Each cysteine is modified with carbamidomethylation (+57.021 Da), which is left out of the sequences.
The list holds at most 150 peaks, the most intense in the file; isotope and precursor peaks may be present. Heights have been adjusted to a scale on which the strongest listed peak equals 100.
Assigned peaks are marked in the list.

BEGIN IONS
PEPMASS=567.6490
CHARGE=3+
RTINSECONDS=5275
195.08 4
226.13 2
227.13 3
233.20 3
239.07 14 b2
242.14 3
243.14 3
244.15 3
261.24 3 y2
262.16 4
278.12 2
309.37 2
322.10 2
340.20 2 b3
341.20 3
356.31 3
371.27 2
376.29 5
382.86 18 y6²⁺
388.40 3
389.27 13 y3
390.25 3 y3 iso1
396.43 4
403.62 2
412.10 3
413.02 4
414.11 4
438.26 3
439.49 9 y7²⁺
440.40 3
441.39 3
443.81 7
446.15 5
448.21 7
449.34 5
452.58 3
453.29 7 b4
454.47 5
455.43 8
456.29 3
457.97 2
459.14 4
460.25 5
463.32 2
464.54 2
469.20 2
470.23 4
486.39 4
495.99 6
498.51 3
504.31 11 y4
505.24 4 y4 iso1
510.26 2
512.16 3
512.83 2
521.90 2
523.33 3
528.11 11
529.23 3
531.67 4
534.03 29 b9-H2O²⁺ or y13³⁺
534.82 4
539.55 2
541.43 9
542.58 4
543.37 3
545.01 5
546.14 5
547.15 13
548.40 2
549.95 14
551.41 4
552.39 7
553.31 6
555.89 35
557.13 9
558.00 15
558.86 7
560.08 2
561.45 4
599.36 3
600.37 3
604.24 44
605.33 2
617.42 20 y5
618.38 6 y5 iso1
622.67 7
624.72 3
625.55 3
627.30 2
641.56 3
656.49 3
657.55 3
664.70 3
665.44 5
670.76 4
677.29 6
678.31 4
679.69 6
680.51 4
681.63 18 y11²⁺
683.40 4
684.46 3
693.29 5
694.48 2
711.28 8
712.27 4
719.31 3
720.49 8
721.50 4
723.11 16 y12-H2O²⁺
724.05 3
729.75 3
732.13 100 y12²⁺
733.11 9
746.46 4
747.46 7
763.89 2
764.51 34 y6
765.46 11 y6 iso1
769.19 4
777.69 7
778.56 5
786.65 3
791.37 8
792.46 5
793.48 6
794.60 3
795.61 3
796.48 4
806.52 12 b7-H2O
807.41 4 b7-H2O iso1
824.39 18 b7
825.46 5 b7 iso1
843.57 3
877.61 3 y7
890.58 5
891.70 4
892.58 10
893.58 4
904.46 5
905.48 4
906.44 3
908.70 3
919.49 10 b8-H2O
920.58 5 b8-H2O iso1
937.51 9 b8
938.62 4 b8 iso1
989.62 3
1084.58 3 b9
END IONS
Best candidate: THTLEELIFLDKNK
How sure: high
PTMs: none | Molecular formula: C77H125N19O24 | Intensity explained: 39% | Cleavages seen: 9 of 13 | Protein match: Uncharacterized protein (NWMN_0267, A0A0H3K6P7) | Measured neutral mass: 1699.925 Da | Order taken from the database: T1-H2, E5-L7, N13-K14

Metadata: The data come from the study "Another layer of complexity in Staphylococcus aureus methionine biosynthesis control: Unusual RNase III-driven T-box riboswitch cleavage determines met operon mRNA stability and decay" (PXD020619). The biological material was derived from Staphylococcus aureus subsp. aureus str. Newman. The sample: strain: Newman; material: cells; medium: chemically defined medium without methionine; treatment: methionine addition after methionine deprivation; dose: 10 mM methionine; time: 240 min after methionine addition; method: Orbitrap Elite, label-free. Proteolysis: trypsin. Fragmentation = CID. MS2 resolution: low (0.5 m/z tolerance).